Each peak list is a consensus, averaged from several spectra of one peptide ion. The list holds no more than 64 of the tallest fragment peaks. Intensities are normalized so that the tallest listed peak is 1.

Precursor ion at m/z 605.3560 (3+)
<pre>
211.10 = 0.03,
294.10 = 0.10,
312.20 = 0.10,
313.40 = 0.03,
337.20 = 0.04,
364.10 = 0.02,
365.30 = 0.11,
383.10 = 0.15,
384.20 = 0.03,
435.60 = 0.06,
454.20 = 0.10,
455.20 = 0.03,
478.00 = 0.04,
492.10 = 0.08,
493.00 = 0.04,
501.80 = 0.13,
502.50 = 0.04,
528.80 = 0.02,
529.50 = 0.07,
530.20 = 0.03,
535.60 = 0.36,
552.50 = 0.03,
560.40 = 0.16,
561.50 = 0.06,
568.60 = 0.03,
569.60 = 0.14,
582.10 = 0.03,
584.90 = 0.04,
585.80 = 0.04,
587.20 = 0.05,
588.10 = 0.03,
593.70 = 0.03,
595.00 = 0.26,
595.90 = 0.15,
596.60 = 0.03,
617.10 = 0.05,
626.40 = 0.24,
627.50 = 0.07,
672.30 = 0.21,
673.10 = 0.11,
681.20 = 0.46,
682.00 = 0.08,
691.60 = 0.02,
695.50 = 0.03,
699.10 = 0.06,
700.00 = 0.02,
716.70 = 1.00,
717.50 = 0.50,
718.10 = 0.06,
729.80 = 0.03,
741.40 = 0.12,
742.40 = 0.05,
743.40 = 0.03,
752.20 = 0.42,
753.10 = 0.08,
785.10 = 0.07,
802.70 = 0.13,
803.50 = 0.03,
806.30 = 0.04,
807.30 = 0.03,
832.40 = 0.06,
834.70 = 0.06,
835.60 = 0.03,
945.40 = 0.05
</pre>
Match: Q[Gln->pyro-Glu]VTAAQLHLKDPVAIVK
Reliability: 0.99
Elemental formula: C83H140N22O23
Calculated mass: 1813.0462 Da
Bond coverage: 10 of 16
Residues whose order the peaks leave open: Q1-V2, Q6-L7, P12-I15, V16-K17
Identified fragments: 211.10 [b2+]; 294.10 [b3-H2O+]; 312.20 [b3+]; 383.10 [b4+]; 384.20 [b4+ M+1]; 454.20 [b5+]; 455.20 [b5+ M+1]; 492.10 [y9++]; 501.80 [y14+++]; 535.60 [y15+++]; 560.40 [y10++]; 595.00 [b11++]; 626.40 [y6+]; 627.50 [y6+ M+1]; 681.20 [y12++]; 716.70 [y13++]; 741.40 [y7+]; 742.40 [y7+ M+1]; 752.20 [y14++]; 785.10 [b15++]; 802.70 [y15++]; 832.40 [b8+]; 945.40 [b9+]

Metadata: Taxonomy: Rattus norvegicus. Tandem mass spectra were obtained by CID. Fragment m/z values are accurate only to about 0.5.